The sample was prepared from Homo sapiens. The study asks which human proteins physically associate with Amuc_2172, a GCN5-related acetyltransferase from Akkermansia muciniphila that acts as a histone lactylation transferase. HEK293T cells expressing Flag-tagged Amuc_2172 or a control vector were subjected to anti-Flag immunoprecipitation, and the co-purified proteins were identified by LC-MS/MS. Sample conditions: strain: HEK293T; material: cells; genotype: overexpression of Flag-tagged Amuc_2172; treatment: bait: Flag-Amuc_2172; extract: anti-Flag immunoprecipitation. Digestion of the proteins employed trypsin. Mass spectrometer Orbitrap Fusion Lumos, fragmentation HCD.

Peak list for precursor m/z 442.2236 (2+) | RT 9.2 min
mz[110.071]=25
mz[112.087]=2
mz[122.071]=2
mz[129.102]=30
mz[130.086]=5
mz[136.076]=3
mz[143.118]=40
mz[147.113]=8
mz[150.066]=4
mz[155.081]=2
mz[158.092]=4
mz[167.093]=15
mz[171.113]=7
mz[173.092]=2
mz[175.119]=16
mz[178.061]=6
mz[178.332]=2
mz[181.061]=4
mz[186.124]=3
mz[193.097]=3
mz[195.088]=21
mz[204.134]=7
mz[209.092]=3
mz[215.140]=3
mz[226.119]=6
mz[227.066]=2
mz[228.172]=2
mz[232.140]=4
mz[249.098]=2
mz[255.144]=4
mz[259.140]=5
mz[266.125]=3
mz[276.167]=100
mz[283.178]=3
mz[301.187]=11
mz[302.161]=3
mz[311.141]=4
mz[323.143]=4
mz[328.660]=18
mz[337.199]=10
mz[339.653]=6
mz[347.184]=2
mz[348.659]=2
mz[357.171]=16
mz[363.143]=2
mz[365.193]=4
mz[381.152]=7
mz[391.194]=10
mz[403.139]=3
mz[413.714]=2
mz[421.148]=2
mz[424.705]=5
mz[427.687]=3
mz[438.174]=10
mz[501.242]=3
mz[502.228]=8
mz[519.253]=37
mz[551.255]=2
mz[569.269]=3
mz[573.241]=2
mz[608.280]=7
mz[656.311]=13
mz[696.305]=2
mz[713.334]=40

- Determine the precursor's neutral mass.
  Subtract 1.00728 from the m/z and multiply the result by 2: 882.433 Da.

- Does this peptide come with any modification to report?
  No, nothing to report.

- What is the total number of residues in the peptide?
  Peptide length = 8 residues.

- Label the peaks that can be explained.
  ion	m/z
y1+ +R	175.12
y2+ +T	276.17
y3+ +D	391.19
y4+ +Q	519.25
y5+ +H	656.31
y5++	328.66
y6+ +G	713.33
y6++	357.17
y7++ +L	413.71
b2+ +GL	171.11
b4+ +GH	365.19
b6+ +QD	608.28
y1-NH3+	158.09
y2-NH3+	259.14
y4-H2O+	501.24
y4-NH3+	502.23
y6-NH3+	696.31
y6-NH3++	348.66
b4-H2O+	347.18
a2+	143.12
a4+	337.20
internal GH-CO	167.09
internal GH	195.09
internal HQ	266.13
internal HQD	381.15
internal GHQD	438.17
imm(H)	110.07
imm(R-NH3)	112.09

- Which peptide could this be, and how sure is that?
  GLGHQDTR [firm, 99%]